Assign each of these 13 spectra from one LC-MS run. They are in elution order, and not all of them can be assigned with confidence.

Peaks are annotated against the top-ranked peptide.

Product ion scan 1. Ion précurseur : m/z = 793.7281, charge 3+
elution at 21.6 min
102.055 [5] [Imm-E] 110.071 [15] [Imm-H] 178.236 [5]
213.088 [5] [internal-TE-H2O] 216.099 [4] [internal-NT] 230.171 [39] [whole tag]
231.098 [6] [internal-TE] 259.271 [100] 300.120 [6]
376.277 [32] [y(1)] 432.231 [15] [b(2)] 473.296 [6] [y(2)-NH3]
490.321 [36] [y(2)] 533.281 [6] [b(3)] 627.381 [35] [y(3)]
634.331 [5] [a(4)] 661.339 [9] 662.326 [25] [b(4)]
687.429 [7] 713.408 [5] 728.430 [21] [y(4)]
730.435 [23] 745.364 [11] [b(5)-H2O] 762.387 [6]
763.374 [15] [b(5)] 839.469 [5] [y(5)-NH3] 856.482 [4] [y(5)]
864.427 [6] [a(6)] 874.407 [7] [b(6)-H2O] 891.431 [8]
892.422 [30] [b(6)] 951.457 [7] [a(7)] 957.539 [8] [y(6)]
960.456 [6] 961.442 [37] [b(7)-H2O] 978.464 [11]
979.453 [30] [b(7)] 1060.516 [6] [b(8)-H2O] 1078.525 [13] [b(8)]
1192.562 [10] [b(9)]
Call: [TMT6plex]-SN[Deamidated]TETESVNTETQTHNK[TMT6plex] (very high)
Monoisotopic mass: 2378.1603 Da | Explained intensity: 71%

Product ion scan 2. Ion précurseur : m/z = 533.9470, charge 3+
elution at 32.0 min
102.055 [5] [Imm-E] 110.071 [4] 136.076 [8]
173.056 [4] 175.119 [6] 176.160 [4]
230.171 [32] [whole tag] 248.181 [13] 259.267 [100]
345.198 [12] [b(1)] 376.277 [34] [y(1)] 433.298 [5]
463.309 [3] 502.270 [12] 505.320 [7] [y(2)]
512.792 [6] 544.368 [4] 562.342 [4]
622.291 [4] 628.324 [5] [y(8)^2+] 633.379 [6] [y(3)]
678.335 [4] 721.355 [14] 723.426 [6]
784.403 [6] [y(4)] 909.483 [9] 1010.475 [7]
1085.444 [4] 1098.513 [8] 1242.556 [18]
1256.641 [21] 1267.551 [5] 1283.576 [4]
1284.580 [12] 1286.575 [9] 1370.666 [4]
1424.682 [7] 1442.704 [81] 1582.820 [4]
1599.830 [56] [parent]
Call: [TMT6plex]-DLTQEEQEK[TMT6plex] + a sodium ion in place of a proton (+21.982 Da) (site open) (low)

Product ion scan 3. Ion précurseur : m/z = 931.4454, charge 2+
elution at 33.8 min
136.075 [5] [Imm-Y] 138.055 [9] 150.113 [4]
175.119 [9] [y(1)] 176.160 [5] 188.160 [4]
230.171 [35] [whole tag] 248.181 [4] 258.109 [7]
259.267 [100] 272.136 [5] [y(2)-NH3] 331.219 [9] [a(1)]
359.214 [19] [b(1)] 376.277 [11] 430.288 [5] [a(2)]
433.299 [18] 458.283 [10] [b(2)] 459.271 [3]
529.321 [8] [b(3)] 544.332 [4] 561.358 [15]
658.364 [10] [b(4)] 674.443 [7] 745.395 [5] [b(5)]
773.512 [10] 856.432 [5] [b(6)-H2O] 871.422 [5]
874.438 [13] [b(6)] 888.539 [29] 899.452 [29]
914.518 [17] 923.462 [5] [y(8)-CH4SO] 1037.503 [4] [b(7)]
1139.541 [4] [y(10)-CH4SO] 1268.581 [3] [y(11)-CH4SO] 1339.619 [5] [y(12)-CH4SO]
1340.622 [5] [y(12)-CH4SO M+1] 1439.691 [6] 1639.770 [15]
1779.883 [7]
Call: [TMT6plex]-EVAESEYSTSM[Oxidation]INR as its M+1 isotope (very high)
Monoisotopic mass: 1859.8774 Da | Explained intensity: 35%

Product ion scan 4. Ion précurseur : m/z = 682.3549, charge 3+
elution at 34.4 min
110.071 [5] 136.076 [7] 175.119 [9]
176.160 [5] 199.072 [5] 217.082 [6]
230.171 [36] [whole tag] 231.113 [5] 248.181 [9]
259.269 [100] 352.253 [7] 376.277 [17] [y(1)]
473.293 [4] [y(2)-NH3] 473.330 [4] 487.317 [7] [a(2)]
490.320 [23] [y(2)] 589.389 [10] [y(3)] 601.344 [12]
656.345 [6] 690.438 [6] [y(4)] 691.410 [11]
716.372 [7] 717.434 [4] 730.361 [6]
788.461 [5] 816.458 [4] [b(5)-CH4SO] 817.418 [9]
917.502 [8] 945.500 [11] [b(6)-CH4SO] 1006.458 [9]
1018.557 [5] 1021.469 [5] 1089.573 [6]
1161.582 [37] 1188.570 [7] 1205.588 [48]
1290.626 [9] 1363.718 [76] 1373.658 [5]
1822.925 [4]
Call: [TMT6plex]-REM[Oxidation]FAETDETVNK[TMT6plex] as its M+1 isotope (moderate)

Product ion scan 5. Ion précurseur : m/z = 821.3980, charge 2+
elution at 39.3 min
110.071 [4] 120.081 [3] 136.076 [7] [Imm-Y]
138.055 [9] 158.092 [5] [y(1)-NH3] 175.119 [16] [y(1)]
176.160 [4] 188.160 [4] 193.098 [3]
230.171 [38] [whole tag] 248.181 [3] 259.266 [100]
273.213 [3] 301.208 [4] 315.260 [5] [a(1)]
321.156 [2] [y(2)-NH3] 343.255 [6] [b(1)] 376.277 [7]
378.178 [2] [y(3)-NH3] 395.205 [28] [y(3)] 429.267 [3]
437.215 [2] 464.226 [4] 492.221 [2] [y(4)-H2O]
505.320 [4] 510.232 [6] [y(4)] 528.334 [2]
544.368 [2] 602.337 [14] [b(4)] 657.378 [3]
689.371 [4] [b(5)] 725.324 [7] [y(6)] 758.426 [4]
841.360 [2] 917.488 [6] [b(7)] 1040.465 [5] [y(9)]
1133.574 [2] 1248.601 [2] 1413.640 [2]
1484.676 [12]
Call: [TMT6plex]-LSGN[Deamidated]SIDTNN[Deamidated]GYR (very high)
Monoisotopic mass: 1640.7845 Da | Explained intensity: 45%

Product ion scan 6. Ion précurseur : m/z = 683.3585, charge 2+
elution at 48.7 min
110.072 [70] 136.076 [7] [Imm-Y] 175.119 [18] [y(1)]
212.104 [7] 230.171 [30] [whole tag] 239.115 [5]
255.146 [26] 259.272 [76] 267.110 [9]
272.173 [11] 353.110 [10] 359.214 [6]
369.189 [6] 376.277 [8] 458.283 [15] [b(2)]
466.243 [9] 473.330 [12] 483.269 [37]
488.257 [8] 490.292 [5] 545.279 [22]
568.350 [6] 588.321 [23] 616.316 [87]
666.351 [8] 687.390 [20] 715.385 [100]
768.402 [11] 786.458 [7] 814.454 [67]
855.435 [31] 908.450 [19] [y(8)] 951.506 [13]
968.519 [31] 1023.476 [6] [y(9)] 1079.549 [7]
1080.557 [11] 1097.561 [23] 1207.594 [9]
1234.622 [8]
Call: [TMT6plex]-LN[Deamidated]AAYEAIDR (very low)

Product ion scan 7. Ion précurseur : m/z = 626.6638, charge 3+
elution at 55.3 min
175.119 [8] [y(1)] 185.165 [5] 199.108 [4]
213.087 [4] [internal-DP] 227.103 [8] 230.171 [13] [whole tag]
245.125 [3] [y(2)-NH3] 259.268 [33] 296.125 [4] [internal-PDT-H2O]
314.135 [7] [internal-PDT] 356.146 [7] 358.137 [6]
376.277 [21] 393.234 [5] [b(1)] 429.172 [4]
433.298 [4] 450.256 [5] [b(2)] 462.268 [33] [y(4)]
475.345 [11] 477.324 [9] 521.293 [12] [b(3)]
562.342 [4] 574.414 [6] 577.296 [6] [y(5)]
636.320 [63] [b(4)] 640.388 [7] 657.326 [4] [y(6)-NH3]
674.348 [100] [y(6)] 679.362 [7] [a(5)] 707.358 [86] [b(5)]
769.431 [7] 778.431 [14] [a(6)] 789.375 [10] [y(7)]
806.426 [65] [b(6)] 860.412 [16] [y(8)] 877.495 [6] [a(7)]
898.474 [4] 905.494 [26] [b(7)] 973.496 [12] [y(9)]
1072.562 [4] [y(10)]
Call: [TMT6plex]-YGAN[Deamidated]AVVIADPDTVSR (very high)
Monoisotopic mass: 1876.9733 Da | Explained intensity: 79%

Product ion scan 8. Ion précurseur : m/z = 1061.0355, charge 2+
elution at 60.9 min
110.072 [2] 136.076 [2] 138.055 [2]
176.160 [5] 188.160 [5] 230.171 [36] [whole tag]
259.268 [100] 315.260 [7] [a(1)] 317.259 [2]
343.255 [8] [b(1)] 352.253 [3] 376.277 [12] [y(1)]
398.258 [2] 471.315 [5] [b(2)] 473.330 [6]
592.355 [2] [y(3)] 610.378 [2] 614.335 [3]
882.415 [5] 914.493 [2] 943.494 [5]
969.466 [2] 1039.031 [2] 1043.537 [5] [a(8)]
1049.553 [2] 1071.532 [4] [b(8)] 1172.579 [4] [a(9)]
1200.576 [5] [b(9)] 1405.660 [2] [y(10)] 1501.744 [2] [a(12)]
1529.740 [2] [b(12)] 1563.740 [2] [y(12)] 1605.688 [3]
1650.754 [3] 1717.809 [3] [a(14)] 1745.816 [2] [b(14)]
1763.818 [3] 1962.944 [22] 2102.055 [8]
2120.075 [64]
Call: [TMT6plex]-LQSGTGFEELSESEK[TMT6plex] with a sodium ion in place of a proton (+21.982 Da) (unlocalised) (low)

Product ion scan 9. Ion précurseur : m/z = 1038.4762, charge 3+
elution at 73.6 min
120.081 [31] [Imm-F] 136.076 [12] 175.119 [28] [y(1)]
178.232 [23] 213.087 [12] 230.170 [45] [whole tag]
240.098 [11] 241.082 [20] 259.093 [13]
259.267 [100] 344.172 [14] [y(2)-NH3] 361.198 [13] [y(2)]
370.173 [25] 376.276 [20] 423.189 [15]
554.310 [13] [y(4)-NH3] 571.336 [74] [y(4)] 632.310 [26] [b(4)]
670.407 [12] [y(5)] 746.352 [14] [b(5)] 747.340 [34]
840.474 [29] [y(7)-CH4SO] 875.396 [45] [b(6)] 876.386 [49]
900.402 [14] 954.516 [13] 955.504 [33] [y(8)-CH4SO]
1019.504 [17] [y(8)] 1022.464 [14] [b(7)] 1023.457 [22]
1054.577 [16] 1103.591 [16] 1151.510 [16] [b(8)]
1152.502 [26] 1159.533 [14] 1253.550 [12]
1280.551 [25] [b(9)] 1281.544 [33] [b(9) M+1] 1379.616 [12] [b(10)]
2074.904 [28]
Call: [TMT6plex]-EGSENEFEEVQEEQTVN[Deamidated]SM[Oxidation]VPIWR as its M+1 isotope (moderate) or [TMT6plex]-EGSENEFEEVQ[Deamidated]EEQTVN[Deamidated]SM[Oxidation]VPIWR (very low) or [TMT6plex]-EGSENEFEEVQEEQ[Deamidated]TVN[Deamidated]SM[Oxidation]VPIWR (very low)

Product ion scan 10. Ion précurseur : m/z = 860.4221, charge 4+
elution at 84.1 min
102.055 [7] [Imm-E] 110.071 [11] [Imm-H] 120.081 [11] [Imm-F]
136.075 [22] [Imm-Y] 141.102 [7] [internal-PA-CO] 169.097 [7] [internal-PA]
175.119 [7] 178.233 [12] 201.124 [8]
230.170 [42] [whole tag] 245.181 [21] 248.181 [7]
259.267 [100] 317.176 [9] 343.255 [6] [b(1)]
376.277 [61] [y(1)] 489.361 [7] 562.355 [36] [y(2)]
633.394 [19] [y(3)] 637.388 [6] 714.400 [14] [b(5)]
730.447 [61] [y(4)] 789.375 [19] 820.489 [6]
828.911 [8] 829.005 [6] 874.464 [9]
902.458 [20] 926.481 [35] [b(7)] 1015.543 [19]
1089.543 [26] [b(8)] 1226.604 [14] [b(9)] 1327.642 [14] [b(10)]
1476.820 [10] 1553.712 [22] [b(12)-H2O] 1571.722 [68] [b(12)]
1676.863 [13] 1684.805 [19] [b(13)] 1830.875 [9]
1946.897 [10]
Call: [TMT6plex]-IAGENPDYHTEDLFNAIENGDYPAWK[TMT6plex] as its M+1 isotope (moderate) or [TMT6plex]-IAGENPDYHTEDLFNAIEN[Deamidated]GDYPAWK[TMT6plex] (very low) or [TMT6plex]-IAGENPDYHTEDLFN[Deamidated]AIENGDYPAWK[TMT6plex] (very low)

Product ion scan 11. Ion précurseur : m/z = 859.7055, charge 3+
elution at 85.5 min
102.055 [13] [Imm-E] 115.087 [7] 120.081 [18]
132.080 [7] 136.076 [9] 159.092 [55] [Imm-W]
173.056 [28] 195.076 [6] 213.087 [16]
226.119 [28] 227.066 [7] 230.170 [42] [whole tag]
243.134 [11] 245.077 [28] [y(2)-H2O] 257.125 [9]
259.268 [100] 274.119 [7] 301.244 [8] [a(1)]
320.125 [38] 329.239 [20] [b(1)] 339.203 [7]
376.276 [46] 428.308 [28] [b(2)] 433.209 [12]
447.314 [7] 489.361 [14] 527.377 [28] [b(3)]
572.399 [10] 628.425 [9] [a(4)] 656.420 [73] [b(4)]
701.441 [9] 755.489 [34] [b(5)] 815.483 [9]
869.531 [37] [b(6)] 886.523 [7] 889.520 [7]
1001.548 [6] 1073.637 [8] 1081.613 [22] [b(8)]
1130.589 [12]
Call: [TMT6plex]-VVVEVNPDWEEDDEEDWED (high)
Monoisotopic mass: 2576.0917 Da | Explained intensity: 47%

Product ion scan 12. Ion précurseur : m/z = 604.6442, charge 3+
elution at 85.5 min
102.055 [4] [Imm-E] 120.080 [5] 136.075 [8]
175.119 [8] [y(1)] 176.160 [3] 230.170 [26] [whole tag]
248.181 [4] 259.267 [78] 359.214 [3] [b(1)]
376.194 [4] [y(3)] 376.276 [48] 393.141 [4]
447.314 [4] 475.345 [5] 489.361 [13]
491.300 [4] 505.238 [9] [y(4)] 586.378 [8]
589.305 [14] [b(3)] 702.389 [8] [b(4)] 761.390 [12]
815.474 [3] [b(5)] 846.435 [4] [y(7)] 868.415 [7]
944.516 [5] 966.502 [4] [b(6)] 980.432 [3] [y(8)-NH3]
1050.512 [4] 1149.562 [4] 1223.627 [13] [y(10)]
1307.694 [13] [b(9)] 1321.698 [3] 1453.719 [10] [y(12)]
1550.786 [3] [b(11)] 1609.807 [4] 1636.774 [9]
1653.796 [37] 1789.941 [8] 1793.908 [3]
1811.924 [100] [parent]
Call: [TMT6plex]-ETEILEILDENSR and a sodium ion in place of a proton (+21.982 Da), position not fixed by the fragments (high)

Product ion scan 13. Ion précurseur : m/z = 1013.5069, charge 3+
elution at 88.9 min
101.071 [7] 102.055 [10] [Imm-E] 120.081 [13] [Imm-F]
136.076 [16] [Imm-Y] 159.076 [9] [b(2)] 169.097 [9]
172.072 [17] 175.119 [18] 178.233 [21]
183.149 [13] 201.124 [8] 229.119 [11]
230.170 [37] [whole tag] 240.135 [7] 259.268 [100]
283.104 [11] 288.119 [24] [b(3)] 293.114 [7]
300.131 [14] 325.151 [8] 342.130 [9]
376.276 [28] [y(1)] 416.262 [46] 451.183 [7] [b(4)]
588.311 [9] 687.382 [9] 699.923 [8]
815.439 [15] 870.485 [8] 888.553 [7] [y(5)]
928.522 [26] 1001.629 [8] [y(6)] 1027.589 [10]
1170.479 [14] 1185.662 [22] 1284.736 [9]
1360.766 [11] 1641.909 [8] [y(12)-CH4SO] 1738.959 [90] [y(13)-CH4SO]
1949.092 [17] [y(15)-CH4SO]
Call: TGEYVEFEAPLPEDM[Oxidation]AELIENLRK[TMT6plex] (high)
Monoisotopic mass: 3037.5157 Da | Explained intensity: 38%

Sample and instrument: Species sampled: Bacillus subtilis PY79. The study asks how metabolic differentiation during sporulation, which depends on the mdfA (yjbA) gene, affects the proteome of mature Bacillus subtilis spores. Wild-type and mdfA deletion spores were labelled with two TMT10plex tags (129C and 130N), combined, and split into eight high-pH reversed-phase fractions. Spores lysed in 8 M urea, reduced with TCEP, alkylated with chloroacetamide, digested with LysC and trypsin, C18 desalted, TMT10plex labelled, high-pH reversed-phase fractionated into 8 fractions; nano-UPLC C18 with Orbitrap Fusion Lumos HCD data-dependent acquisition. Recorded for this sample: strain: PY79; material: mature spores; extract: high pH reversed-phase peptide fraction; fraction: 1. Digestion enzyme: trypsin.